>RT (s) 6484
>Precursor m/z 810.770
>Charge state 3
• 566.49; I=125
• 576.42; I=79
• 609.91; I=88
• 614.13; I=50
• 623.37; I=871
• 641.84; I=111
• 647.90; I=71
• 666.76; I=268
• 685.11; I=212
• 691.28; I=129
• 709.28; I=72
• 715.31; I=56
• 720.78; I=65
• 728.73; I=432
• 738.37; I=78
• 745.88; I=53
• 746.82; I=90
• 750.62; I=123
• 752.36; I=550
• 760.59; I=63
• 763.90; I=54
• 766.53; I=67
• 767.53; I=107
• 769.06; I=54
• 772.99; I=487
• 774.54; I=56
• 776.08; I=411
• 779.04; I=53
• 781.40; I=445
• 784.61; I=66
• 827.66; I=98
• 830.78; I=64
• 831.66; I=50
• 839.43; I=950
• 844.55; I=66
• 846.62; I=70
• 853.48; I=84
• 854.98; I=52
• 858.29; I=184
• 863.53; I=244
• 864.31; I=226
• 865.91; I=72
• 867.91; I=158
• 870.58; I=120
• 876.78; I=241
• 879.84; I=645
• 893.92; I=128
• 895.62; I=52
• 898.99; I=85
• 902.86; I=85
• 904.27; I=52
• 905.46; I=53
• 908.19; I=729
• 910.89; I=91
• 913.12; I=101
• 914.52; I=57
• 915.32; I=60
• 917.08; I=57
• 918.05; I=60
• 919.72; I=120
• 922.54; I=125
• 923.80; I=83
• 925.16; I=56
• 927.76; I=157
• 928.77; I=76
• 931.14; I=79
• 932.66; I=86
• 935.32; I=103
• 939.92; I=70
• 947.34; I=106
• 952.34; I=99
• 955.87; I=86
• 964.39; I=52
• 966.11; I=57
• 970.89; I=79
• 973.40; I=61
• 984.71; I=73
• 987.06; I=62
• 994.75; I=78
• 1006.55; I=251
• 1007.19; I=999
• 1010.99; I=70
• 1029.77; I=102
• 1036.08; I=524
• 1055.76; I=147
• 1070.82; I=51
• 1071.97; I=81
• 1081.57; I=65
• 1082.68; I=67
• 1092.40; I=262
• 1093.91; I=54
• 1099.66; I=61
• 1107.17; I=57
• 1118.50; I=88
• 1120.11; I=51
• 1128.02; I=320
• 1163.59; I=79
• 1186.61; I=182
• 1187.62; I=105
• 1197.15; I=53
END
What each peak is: 1099.66 y11 | 1186.61 y12 | 935.32 b8 | 566.49 b10^2+ | 750.62 b14^2+ | 863.53 b16^2+ | 927.76 b17^2+ | 1092.40 b20^2+ | 728.73 b20^3+ | 1128.02 b21^2+ | 752.36 b21^3+ | 776.08 b22^3+ | 1187.62 y12 iso1
Top hit: DSRIKGYDPVISPALIQSELAAS (confident)
Molecular formula: C107H176N28O36
Bond coverage: 10 of 22
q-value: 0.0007
Taxon: Schizosaccharomyces pombe

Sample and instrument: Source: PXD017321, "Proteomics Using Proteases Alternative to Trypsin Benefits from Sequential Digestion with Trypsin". The material is from Schizosaccharomyces pombe OY26. Measured on LTQ Orbitrap Elite (CID). The fragment scans are low resolution (about ±0.5 m/z).